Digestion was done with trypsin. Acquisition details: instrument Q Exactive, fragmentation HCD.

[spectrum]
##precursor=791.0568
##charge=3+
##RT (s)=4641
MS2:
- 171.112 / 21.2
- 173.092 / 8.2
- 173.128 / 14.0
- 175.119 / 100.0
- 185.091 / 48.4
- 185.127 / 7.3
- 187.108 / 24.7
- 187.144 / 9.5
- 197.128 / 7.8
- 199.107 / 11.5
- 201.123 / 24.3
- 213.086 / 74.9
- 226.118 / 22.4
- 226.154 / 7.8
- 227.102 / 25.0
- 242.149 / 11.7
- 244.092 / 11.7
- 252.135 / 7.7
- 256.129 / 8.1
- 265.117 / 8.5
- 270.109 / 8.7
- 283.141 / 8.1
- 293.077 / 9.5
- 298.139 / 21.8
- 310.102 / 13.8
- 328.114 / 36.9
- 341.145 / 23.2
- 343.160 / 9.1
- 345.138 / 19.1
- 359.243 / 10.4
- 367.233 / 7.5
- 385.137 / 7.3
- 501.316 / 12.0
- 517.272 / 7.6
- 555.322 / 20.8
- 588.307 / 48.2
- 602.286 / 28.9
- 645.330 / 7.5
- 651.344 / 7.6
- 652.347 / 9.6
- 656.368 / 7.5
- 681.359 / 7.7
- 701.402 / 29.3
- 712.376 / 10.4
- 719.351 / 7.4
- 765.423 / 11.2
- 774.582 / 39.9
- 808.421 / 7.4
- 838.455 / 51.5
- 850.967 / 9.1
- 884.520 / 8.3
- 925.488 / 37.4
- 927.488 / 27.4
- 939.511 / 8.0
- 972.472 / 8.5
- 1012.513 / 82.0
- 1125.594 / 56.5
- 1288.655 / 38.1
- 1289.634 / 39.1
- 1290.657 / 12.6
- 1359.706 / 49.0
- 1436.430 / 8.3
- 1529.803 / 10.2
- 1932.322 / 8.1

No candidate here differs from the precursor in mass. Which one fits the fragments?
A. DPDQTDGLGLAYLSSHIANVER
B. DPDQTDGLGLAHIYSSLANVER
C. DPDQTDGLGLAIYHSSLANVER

Selected: A, DPDQTDGLGLAYLSSHIANVER.

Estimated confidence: 0.99
Explained peaks:
m/z 175.119: y(1)
m/z 1012.513: y(9)
m/z 213.086: b(2)
m/z 1125.594: y(10)
m/z 838.455: y(7)
m/z 1359.706: y(12)
m/z 185.091: a(2)
m/z 588.307: y(5)
m/z 1288.655: y(11)
m/z 925.488: y(8)
m/z 328.114: b(3)
m/z 701.402: y(6)
m/z 201.123: int LS
m/z 341.145: int PDQ
m/z 171.112: int GL
m/z 345.138: int DQT
m/z 173.128: int LS-CO
m/z 310.102: b(3)-H2O
m/z 244.092: int DQ
m/z 242.149: int GLA
m/z 1529.803: y(14)
m/z 343.160: int NVE
m/z 517.272: y(4)
m/z 185.127: int LA